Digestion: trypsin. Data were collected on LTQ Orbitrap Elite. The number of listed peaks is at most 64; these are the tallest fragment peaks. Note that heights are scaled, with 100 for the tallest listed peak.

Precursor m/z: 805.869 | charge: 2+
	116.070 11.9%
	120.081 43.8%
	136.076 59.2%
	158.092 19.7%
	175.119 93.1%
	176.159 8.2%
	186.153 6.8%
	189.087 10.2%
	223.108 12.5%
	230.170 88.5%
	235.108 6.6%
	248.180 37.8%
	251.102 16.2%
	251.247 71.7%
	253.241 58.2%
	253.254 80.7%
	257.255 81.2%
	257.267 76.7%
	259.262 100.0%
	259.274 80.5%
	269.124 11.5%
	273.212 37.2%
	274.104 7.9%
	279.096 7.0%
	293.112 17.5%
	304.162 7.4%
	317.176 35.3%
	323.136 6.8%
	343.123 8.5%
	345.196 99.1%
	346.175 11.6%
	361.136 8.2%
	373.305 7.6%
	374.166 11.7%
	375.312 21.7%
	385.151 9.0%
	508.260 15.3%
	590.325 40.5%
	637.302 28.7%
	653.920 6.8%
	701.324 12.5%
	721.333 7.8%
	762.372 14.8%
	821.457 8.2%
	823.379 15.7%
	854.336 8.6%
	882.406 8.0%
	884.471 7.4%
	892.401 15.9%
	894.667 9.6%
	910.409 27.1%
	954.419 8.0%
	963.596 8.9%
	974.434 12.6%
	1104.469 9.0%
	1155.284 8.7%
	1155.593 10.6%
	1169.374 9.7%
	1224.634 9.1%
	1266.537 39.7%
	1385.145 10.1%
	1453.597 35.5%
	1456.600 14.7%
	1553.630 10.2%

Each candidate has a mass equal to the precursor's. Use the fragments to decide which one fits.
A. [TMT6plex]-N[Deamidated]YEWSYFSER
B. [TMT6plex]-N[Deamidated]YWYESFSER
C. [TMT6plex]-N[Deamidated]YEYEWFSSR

A, namely [TMT6plex]-N[Deamidated]YEWSYFSER. b and y ions with a match: 10 for A, 5 for B and 6 for C.

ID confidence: firm, 99%
Peaks accounted for: 120.081 = F immonium, 136.076 = Y immonium, 158.092 = y1-NH3+, 175.119 = y1+, 230.170 = whole tag, 304.162 = y2+, 345.196 = b1+, 374.166 = y3-NH3+, 508.260 = b2+, 637.302 = b3+, 701.324 = y5+, 823.379 = b4+, 892.401 = b5-H2O+, 910.409 = b5+, 974.434 = y7+, 1266.537 = y9+